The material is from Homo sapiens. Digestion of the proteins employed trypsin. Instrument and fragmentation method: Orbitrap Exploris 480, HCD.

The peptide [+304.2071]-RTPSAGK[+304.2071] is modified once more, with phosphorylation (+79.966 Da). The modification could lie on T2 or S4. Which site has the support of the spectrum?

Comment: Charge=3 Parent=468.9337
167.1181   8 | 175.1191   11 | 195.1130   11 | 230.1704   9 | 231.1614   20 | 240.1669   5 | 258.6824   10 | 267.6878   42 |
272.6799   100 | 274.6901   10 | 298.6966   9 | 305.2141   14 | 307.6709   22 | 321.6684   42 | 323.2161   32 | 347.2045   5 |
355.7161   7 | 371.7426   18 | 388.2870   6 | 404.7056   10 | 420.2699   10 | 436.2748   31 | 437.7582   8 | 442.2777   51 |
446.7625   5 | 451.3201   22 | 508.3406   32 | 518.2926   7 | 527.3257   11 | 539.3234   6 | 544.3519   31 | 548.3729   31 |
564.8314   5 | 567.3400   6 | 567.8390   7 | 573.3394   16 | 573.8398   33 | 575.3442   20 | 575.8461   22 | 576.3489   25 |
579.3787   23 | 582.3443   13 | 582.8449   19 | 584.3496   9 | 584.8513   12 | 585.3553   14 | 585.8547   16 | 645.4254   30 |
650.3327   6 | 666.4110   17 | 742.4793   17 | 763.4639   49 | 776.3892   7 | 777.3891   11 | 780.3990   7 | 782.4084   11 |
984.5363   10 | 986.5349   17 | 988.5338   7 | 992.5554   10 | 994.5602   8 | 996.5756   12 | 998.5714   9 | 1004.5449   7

Site assignment: T2 ([+304.2071]-RT[+79.9663]PSAGK[+304.2071]). b2^2 at 321.6684, y4 at 666.4110 and y5 at 763.4639 can be matched with the modification on T2, but not with it on S4.

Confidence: 99%
Ion assignments: 451.3201 y1, 508.3406 y2, 579.3787 y3, 666.4110 y4, 763.4639 y5, 231.1614 b1^2, 321.6684 b2^2, 544.3519 b2-98, 272.6799 b2-98^2, 404.7056 b4-18^2, 436.2748 parent-98^3, 305.2141 cleaved tag